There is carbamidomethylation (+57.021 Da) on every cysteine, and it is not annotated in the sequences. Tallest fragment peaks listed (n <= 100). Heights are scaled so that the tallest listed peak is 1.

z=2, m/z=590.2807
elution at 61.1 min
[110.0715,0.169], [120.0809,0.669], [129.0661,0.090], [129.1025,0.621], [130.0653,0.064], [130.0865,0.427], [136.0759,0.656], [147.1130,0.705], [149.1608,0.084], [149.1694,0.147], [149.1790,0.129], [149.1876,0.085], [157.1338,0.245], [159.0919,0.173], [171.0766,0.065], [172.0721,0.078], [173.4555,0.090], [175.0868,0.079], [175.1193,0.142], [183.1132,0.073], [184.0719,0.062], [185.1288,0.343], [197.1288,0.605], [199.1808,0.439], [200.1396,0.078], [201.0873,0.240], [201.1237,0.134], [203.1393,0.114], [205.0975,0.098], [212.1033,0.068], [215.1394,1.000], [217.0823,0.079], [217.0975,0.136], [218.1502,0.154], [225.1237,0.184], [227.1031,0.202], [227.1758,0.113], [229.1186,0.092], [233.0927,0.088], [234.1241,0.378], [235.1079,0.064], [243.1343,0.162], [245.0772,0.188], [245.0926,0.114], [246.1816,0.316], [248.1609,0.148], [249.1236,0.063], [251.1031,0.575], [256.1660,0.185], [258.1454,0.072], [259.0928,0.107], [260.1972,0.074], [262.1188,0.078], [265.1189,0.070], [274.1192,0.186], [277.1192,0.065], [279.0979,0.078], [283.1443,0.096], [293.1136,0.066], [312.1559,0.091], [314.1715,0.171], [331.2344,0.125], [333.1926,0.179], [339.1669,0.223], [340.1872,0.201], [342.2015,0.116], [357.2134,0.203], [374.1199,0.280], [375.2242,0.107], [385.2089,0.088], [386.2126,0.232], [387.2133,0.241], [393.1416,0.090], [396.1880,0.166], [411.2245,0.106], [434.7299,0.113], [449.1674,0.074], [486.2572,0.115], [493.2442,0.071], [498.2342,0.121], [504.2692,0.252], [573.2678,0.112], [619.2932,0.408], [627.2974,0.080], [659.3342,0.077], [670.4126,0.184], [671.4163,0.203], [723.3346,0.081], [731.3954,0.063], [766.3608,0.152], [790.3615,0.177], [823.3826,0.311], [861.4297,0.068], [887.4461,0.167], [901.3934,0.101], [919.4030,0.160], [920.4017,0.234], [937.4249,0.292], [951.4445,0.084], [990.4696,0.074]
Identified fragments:
y1 +K: 147.1130
y2 +V: 246.1816
y3 +E: 375.2242
y4 +E: 504.2692
y5 +D: 619.2932
y6 +F: 766.3608
y7 +G: 823.3826
y8 +N: 937.4249
b2 +EL: 243.1343
y1-H2O: 129.1025
y1-NH3: 130.0865
y3-H2O: 357.2134
y4-H2O: 486.2572
y8-NH3: 920.4017
b2-H2O: 225.1237
b3-H2O: 339.1669
b4-H2O: 396.1880
a2: 215.1394
int. DEE: 374.1199
int. GFDE: 449.1674
Imm-F: 120.0809
Proposed sequence: ELNGFDEEVK
P(correct): 99%
Next best: none found
Mods: none | Error: +1.1 ppm | Share of listed intensity explained: 37% | Backbone bonds with an ion: 8 of 9 | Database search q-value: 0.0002 | From protein: Nucleotide-binding protein FN1089 (FN1089, Q8REL1) | Residues: 199-208 | Order not fixed by the main ion series: E1-L2

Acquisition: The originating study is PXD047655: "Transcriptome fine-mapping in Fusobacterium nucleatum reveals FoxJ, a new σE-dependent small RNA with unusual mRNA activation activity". Origin (species): Fusobacterium nucleatum subsp. nucleatum ATCC 23726. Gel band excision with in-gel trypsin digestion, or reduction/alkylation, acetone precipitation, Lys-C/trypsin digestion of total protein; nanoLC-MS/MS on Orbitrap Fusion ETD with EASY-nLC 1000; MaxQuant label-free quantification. Sample details: strain: ATCC 23726; material: cells; genome: NZ_CP028109.1. Digestion of the proteins employed trypsin. Instrument: Orbitrap Fusion (fragmentation by HCD).